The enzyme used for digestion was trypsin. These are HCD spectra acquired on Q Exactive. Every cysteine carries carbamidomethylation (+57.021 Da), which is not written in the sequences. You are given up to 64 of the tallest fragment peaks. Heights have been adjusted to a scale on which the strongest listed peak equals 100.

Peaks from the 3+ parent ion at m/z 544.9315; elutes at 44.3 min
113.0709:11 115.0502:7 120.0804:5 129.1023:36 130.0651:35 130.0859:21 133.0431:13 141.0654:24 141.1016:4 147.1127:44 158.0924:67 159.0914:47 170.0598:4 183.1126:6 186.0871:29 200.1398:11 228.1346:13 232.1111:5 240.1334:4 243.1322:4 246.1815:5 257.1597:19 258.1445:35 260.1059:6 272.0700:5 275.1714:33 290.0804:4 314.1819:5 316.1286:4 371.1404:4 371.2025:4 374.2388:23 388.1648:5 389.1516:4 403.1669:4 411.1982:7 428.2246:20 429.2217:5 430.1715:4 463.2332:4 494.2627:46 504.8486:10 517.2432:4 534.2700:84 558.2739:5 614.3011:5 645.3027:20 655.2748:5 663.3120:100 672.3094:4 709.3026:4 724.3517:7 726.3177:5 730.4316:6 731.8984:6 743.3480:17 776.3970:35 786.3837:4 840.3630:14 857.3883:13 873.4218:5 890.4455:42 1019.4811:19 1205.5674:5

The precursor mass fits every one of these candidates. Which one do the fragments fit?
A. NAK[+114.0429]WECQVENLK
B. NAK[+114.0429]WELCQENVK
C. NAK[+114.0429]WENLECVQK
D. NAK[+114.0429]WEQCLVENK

Option: C; peptide: NAK[+114.0429]WENLECVQK. In terms of matched b and y ions, the counts are 10 for A, 10 for B, 15 for C and 9 for D.

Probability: 0.99
Identified fragments: 663.3120 [y5], 534.2700 [y4], 158.0924 [a2], 159.0914 [imm. W], 147.1127 [y1], 890.4455 [y7], 129.1023 [y1-H2O], 776.3970 [y6], 258.1445 [y2-NH3], 275.1714 [y2], 186.0871 [b2], 374.2388 [y3], 130.0859 [y1-NH3], 428.2246 [b3], 645.3027 [y5-H2O], 257.1597 [y2-H2O], 1019.4811 [y8], 743.3480 [b5], 840.3630 [b6-NH3], 228.1346 [internal NL], 133.0431 [imm. C(cam)], 857.3883 [b6], 200.1398 [internal NL-CO], 724.3517 [y10^2+], 411.1982 [b3-NH3], 260.1059 [internal CV], 726.3177 [b5-NH3], 272.0700 [internal EC-H2O], 388.1648 [internal CVQ], 232.1111 [internal CV-CO], 614.3011 [b4], 429.2217 [internal K[+114.0429]W], 1205.5674 [y9], 314.1819 [internal AK[+114.0429]], 316.1286 [internal WE], 389.1516 [internal ECV], 672.3094 [internal K[+114.0429]WEN], 430.1715 [internal WEN], 403.1669 [internal LEC], 371.1404 [internal ECV-H2O], 243.1322 [internal LE], 517.2432 [y4-NH3], 290.0804 [internal EC]